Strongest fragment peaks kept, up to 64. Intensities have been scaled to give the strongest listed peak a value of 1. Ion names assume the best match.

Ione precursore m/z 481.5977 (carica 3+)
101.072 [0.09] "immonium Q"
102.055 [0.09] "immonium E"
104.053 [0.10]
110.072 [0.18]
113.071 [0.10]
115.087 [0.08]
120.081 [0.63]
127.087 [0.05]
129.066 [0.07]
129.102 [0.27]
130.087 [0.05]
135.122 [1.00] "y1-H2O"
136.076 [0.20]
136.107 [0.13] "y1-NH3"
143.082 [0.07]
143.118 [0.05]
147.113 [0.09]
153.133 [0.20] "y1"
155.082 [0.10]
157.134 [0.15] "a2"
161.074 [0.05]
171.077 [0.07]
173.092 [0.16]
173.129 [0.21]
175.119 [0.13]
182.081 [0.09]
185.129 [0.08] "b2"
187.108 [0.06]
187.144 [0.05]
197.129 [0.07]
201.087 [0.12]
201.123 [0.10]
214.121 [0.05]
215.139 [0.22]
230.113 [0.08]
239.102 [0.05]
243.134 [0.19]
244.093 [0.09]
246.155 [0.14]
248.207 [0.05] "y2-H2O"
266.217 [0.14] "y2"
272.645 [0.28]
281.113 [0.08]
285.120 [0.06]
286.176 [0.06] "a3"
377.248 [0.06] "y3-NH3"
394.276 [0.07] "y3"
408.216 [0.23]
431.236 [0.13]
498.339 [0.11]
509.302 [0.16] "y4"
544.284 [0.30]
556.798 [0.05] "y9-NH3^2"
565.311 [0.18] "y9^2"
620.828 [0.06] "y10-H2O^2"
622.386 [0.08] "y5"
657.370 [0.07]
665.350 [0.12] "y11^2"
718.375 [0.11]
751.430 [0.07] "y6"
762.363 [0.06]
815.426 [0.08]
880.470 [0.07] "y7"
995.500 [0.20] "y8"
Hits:
- IAEK(+6.02)DEEIDQLK(+6.02)	0.99
PTMs: a heavy SILAC label on K4 and a heavy SILAC label on K12; Calculated mass: 1441.7703 Da; Precursor mass error: +0.7 ppm; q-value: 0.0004; Neutral mass: 1441.771 Da

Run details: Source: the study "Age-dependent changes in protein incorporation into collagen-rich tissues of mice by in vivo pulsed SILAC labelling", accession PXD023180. Species of origin: Mus musculus. Male mice were fed a heavy-lysine SILAC diet for 3-week pulses at different ages (weaning to 7 weeks, with or without a 3-week light chase; 12–15 weeks; 42–45 weeks). The study measured new protein incorporation into cartilage, bone, skin and plasma to follow proteome turnover during skeletal growth and ageing. Experimental condition: treatment: pulsed SILAC heavy lysine diet. Proteins were digested with trypsin. Fragmentation technique: HCD.